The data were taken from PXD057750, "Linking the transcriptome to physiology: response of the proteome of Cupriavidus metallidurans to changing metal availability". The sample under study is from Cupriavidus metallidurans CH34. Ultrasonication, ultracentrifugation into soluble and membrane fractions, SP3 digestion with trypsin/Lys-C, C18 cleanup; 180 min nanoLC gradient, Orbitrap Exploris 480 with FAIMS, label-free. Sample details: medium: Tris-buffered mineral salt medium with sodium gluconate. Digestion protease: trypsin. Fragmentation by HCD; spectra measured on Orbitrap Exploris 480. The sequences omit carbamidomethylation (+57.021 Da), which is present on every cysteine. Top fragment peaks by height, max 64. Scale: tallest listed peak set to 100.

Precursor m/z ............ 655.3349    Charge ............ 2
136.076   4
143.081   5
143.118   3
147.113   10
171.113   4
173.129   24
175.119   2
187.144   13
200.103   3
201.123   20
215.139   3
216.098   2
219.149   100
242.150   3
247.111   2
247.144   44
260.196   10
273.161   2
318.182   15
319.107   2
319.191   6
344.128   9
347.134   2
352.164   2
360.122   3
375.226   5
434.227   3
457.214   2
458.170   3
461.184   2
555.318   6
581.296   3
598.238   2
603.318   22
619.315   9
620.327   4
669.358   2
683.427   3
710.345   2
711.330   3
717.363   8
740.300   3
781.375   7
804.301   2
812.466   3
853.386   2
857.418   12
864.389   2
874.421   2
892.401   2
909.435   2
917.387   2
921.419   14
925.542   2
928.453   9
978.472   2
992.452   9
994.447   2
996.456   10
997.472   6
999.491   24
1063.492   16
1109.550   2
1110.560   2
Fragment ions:
  173.129 a(2)
  603.318 y(11)-NH3^2
  201.123 b(2)
  147.113 y(1)
  996.456 y(9)
  781.375 y(7)
  434.227 y(4)
  581.296 y(5)
  892.401 y(8)-NH3
  1110.560 y(10)+i
  909.435 y(8)
  1109.550 y(10)
  710.345 y(6)
First choice: SLISQAEFDTAK [high]
Mods: none
Calculated mass: 1308.6561 Da
Error: -0.7 ppm
Explained intensity: 22%
Cleavages seen: 8 of 11
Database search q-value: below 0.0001
Source protein: SPFH domain-containing protein (Rmet_3459, Q1LHP5)
Observed mass: 1308.655 Da
Probable second peptide in the scan: FVAAGM[Oxidation]NPMDLK (2+, m/z 655.32): b(2) 247.144, y(2) 260.196, b(3) 318.182, y(3) 375.226, y(6) 717.363, y(8) 921.419, y(9) 992.452, y(10) 1063.492